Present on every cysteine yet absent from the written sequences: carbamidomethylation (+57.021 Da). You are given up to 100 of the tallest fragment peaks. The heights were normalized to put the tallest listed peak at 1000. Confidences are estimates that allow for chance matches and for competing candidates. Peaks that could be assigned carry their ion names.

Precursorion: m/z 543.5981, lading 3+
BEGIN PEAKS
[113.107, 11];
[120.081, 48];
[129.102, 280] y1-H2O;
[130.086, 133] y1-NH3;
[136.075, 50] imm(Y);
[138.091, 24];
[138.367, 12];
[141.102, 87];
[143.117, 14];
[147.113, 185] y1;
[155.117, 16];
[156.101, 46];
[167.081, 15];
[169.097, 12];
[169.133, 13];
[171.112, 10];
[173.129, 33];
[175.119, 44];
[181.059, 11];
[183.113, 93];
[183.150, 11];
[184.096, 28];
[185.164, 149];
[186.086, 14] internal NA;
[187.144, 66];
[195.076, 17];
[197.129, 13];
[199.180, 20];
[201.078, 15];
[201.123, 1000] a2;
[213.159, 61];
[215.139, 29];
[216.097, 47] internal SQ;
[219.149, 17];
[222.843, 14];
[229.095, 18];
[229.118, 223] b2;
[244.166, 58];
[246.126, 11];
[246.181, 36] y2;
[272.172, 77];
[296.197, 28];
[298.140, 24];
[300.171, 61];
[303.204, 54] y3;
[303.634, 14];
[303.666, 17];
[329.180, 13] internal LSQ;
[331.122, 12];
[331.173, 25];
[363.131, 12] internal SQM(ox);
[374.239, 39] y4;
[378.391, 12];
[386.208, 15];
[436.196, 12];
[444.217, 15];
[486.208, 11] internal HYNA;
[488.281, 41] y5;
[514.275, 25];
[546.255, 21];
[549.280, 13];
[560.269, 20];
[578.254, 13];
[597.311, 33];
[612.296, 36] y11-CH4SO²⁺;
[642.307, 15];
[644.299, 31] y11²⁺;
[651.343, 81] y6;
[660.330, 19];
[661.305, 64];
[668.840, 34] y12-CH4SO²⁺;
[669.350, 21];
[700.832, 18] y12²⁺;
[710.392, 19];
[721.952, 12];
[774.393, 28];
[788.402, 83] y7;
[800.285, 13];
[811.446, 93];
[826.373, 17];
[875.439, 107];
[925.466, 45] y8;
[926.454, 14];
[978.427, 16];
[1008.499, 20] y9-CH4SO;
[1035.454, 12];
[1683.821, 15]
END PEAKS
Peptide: DLLSQM(ox)HHYNAGVK, probability 0.99
Precursor error: -3.2 ppm
Explained intensity: 57%
Cleavages seen: 10 of 13
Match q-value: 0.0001
Protein: Testis-expressed protein 10 (TEX10, Q9NXF1)
Protein positions: 61-74
Protein's organism: Homo sapiens
Further peaks fit a co-eluting peptide: VITIM(ox)QNPR (2+, m/z 544.30): y1 175.119, b2 213.159, y2 272.172, y4 514.275, y5 661.305, y6 774.393, y7 875.439

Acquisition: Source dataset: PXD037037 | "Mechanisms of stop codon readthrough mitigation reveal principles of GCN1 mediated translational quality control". Species in the dataset: Caenorhabditis elegans and Homo sapiens. Protein cleavage by trypsin. MS2 spectra: HCD, acquired on Q Exactive HF.